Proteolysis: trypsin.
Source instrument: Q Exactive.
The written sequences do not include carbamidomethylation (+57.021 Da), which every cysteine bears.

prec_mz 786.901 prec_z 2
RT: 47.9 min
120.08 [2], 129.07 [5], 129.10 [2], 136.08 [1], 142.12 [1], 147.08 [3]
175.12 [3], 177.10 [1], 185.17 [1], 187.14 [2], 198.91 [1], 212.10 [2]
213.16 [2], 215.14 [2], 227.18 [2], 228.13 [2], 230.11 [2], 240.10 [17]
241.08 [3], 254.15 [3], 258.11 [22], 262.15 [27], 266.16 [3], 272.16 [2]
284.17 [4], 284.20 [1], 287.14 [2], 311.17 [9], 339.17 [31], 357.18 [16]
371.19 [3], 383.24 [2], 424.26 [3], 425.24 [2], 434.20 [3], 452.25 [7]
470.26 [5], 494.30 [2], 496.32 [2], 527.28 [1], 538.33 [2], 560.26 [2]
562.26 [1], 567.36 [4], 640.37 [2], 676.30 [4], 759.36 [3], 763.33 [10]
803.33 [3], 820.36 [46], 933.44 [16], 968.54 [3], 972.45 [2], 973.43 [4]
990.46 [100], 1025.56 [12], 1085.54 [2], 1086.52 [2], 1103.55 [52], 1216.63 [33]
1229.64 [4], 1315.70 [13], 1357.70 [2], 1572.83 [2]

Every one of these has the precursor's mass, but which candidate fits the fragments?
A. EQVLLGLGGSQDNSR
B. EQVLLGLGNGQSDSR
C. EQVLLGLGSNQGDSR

Candidate C. Matched b and y ions: 13 for A, 13 for B and 16 for C.

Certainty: almost certain, 99%
Peak assignments: [(990.46, "y10"), (1103.55, "y11"), (820.36, "y8"), (1216.63, "y12"), (339.17, "b3-H2O"), (262.15, "y2"), (258.11, "b2"), (240.10, "b2-H2O"), (933.44, "y9"), (357.18, "b3"), (1315.70, "y13"), (763.33, "y7"), (452.25, "b4-H2O"), (470.26, "b4"), (973.43, "y10-NH3"), (676.30, "y6"), (803.33, "y8-NH3"), (175.12, "y1"), (434.20, "y4"), (241.08, "b2-NH3"), (213.16, "int VL"), (972.45, "y10-H2O"), (1086.52, "y11-NH3"), (640.37, "b6"), (1085.54, "y11-H2O"), (228.13, "int QV"), (230.11, "a2"), (227.18, "int LL"), (562.26, "y5"), (185.17, "int VL-CO"), (284.20, "int LLG")]